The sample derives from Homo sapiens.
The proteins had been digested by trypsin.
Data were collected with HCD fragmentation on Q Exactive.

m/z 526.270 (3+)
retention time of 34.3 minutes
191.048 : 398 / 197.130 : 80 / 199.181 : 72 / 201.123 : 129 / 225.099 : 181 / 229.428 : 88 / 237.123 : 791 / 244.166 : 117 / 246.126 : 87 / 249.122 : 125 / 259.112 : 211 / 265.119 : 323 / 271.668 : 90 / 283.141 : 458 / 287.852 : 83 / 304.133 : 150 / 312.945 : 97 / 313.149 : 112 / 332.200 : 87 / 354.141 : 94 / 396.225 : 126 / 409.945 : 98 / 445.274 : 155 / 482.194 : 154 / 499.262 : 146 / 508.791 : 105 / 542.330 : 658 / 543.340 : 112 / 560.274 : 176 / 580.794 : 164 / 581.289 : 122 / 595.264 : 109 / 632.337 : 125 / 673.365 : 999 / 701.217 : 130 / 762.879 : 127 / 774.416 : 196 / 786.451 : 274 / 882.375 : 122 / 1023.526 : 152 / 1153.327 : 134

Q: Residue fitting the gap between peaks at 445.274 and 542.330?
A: With a residue mass of 97.053, proline (P) matches the gap of 97.056.

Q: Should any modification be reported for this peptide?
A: The answer is yes: carbamylation on the N-terminus and oxidation on M1.

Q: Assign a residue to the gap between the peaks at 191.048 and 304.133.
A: A residue mass of 113.084, that of leucine or isoleucine (L/I), matches the observed gap of 113.085.

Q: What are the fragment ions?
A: y4 = 445.27, y5 = 542.33, y5^2 = 271.67, y9 = 1023.53, y10^2 = 580.79, b1 = 191.05, b2 = 304.13, internal PGQ = 283.14, internal HSE = 354.14, internal PGQL = 396.23

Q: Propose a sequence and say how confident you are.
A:
1. [Carbamyl]-M[Oxidation]LLHSEQHPGQLK: high, 90%

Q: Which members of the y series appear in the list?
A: y4, y5, y9 and y10.

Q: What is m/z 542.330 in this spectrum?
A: m/z 542.330 corresponds to y5, i.e. the last 5 residues (PGQLK), charge 1+.